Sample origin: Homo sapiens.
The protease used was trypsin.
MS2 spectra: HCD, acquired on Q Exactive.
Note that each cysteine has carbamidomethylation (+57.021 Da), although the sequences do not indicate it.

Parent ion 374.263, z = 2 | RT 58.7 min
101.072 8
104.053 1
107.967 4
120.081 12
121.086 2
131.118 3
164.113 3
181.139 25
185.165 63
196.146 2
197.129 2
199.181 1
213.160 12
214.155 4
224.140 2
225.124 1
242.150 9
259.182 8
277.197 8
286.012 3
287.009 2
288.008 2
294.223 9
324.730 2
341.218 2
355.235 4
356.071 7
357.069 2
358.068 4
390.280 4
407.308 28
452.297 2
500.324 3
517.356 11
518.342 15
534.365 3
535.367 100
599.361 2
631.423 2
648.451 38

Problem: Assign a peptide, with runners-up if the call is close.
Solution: VLAGILR[Label:13C(6)] (highly likely, 95%)

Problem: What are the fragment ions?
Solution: [(181.14, "y1"), (294.22, "y2"), (407.31, "y3"), (535.37, "y5"), (648.45, "y6"), (324.73, "y6^2+"), (213.16, "b2"), (341.22, "b4"), (164.11, "y1-NH3"), (277.20, "y2-NH3"), (390.28, "y3-NH3"), (518.34, "y5-NH3"), (631.42, "y6-NH3"), (185.17, "a2"), (242.15, "int. LAG"), (355.24, "int. LAGI")]

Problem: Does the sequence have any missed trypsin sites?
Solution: It has none.

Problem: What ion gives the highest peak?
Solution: The ion observed at m/z 535.367 is y5. It represents the last 5 residues (AGILR), charge 1+.

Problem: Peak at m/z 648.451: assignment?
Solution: m/z 648.451: y6, the last 6 residues (LAGILR), charge 1+.